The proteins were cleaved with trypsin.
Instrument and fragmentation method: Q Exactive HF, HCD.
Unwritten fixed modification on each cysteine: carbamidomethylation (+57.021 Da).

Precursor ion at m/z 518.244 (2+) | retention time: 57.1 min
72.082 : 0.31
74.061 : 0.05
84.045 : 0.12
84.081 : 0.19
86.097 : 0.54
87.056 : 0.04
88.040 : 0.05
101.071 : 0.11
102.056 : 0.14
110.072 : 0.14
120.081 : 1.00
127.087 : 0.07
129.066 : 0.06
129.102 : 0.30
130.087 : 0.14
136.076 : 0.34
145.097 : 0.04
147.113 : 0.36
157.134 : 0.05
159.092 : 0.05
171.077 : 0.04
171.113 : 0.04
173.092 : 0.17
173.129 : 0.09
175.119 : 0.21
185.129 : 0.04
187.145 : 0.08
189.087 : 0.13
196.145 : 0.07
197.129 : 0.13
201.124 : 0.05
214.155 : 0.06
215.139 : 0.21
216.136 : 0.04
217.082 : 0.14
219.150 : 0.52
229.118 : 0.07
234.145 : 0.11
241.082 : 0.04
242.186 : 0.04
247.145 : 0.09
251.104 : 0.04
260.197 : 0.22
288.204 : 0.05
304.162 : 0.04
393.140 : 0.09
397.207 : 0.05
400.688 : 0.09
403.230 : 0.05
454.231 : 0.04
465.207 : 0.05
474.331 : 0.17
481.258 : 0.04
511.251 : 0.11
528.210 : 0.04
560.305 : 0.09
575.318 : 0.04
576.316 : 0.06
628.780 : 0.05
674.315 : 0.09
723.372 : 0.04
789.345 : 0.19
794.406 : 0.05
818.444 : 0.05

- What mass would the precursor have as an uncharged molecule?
  Mass (neutral) 1034.473 Da, computed as (m/z − 1.00728) × 2.

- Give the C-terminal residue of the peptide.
  That is lysine (K).

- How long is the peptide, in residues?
  The peptide has 9 residues.

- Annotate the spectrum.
  120.081 imm(F) | 219.150 a2 | 147.113 y1 | 136.076 imm(Y) | 72.082 imm(V) | 129.102 y1-H2O | 84.081 imm(K-NH3) | 789.345 y7 | 130.087 y1-NH3 | 234.145 y2 | 511.251 y5 | 674.315 y6 | 247.145 b2 | 393.140 int. DYGG | 397.207 y3 | 88.040 imm(D) | 251.104 int. YS | 454.231 y4 | 216.136 y2-H2O

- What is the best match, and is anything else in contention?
  FVDYGGYSK, 99%

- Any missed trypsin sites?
  No site was missed.